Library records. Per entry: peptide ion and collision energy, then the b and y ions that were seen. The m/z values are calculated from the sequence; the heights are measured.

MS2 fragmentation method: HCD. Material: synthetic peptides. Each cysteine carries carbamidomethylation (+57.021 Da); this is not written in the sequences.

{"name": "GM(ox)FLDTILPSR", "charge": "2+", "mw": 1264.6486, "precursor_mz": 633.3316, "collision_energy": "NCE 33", "mz_values": [801.446, 359.204, 205.064, 686.420, 352.133, 1061.599, 472.288, 914.531, 585.372, 175.119, 465.217, 262.151, 681.291, 580.244, 401.227, 794.375], "intensity_values": [100, 83, 73, 55, 53, 51, 50, 43, 24, 11, 5, 3, 3, 3, 2, 2], "assignment": ["y7", "y3", "b2", "y6", "b3", "y9", "y4", "y8", "y5", "y1", "b4", "y2", "b6", "b5", "y7(2+)", "b7"]}

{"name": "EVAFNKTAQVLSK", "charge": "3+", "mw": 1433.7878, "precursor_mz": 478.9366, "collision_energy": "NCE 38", "mz_values": [234.145, 746.441, 347.229, 147.113, 645.393, 446.297, 874.536, 574.356, 437.771, 229.118, 988.579, 494.793], "intensity_values": [100, 64, 51, 44, 41, 28, 19, 16, 12, 12, 11, 5], "assignment": ["y2", "y7", "y3", "y1", "y6", "y4", "y8", "y5", "y8(2+)", "b2", "y9", "y9(2+)"]}

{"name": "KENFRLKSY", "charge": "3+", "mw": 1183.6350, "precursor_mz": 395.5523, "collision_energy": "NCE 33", "mz_values": [182.081, 788.441, 269.113, 528.777, 464.256, 458.772, 813.462, 394.724, 397.208, 666.393, 407.235, 927.505, 338.182, 510.292, 519.256, 258.145, 502.288, 675.357, 333.700, 199.108, 255.650], "intensity_values": [100, 68, 64, 43, 20, 15, 14, 9, 9, 7, 7, 5, 5, 4, 4, 3, 3, 2, 1, 1, 1], "assignment": ["y1", "b6", "y2", "y8(2+)", "y7(2+)", "b7(2+)", "y6", "b6(2+)", "y3", "y5", "y6(2+)", "y7", "b5(2+)", "y4", "b4", "b2", "b8(2+)", "b5", "y5(2+)", "y3(2+)", "y4(2+)"]}

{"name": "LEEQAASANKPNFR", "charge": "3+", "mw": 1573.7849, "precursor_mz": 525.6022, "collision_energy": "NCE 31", "mz_values": [666.836, 243.134, 533.283, 538.286, 731.358, 502.767, 602.315, 467.249, 933.490, 775.421, 1004.527, 1075.564, 175.119, 661.378, 846.458, 372.177, 423.733, 500.235], "intensity_values": [100, 63, 61, 55, 51, 34, 31, 28, 24, 15, 15, 13, 11, 10, 9, 9, 5, 4], "assignment": ["y12(2+)", "b2", "y4", "y10(2+)", "y13(2+)", "y9(2+)", "y11(2+)", "y8(2+)", "y8", "y6", "y9", "y10", "y1", "y5", "y7", "b3", "y7(2+)", "b4"]}

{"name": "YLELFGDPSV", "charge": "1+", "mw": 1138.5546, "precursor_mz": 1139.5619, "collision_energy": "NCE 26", "mz_values": [838.398, 406.197, 302.171, 519.281, 666.350, 621.288, 734.372, 277.155, 417.198, 723.371, 863.415, 1022.483, 474.219, 935.451, 205.118], "intensity_values": [100, 71, 64, 53, 40, 39, 27, 24, 15, 12, 11, 10, 3, 3, 2], "assignment": ["b7", "b3", "y3", "b4", "b5", "y6", "y7", "b2", "y4", "b6", "y8", "b9", "y5", "b8", "y2"]}

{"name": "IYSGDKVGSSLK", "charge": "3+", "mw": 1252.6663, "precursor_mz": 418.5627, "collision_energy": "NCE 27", "mz_values": [489.267, 570.798, 491.282, 590.351, 147.113, 445.751, 277.155, 890.494, 359.727, 417.240, 718.446, 977.526, 833.473, 260.197, 434.261, 347.229, 994.484, 364.187, 664.330], "intensity_values": [100, 65, 14, 10, 10, 9, 7, 4, 4, 3, 3, 3, 2, 2, 2, 1, 1, 1, 1], "assignment": ["y10(2+)", "y11(2+)", "y5", "y6", "y1", "y9(2+)", "b2", "y9", "y7(2+)", "y8(2+)", "y7", "y10", "y8", "y2", "y4", "y3", "b10", "b3", "b6"]}

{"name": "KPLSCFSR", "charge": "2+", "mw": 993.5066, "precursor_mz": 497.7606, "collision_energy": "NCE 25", "mz_values": [866.419, 433.713, 769.366, 656.282, 226.155, 339.239, 569.250, 175.119, 409.219, 820.402, 426.271, 385.187, 733.370, 262.151, 586.302, 410.705], "intensity_values": [100, 96, 34, 28, 13, 7, 6, 4, 2, 2, 2, 1, 1, 1, 1, 1], "assignment": ["y7", "y7(2+)", "y6", "y5", "b2", "b3", "y4", "y1", "y3", "b7", "b4", "y6(2+)", "b6", "y2", "b5", "b7(2+)"]}

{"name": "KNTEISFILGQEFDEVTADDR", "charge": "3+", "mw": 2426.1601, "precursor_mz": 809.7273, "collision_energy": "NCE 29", "mz_values": [577.258, 933.504, 920.396, 1067.464, 820.420, 676.326, 805.369, 175.119, 290.146, 476.210, 586.320, 1196.507, 1046.588, 405.173, 804.381, 1103.609, 1381.587, 673.352, 680.859, 467.256, 473.235, 1324.565, 523.798, 552.308, 344.193, 616.338, 410.714], "intensity_values": [100, 91, 72, 64, 62, 50, 49, 45, 44, 34, 31, 31, 29, 18, 18, 14, 13, 12, 11, 11, 8, 6, 5, 5, 5, 5, 4], "assignment": ["y5", "b8", "y8", "y9", "b7", "y6", "y7", "y1", "y2", "y4", "b5", "y10", "b9", "y3", "y14(2+)", "b10", "y12", "b6", "b12(2+)", "b8(2+)", "b4", "y11", "b9(2+)", "b10(2+)", "b3", "b11(2+)", "b7(2+)"]}

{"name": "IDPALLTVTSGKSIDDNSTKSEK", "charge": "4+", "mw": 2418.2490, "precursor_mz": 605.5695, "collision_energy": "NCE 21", "mz_values": [731.053, 229.118, 769.396, 675.023, 599.634, 637.329, 698.702, 898.947, 397.206, 397.208, 798.889, 955.489, 510.292, 848.423, 1012.031, 454.720, 748.365, 704.849, 642.364, 612.291, 623.376, 147.113, 565.951, 326.171, 813.933, 1047.550, 499.246, 715.374, 363.187], "intensity_values": [100, 27, 13, 6, 5, 5, 4, 3, 3, 3, 2, 2, 2, 1, 1, 1, 1, 1, 1, 1, 1, 1, 1, 1, 1, 1, 1, 1, 1], "assignment": ["y21(3+)", "b2", "y22(3+)", "y19(3+)", "y17(3+)", "y18(3+)", "y20(3+)", "y17(2+)", "y7(2+)", "b4", "y15(2+)", "y18(2+)", "b5", "y16(2+)", "y19(2+)", "y8(2+)", "y14(2+)", "y13(2+)", "b13(2+)", "y11(2+)", "b6", "y1", "y16(3+)", "b3", "b16(2+)", "y20(2+)", "y14(3+)", "b21(3+)", "y3"]}

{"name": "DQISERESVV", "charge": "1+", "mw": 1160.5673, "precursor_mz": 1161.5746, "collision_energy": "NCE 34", "mz_values": [1046.548, 244.093, 589.330, 729.353, 357.177, 1044.496, 858.395, 444.209, 718.373, 918.489], "intensity_values": [100, 36, 26, 15, 13, 9, 6, 5, 4, 3], "assignment": ["y9", "b2", "y5", "b6", "b3", "b9", "b7", "b4", "y6", "y8"]}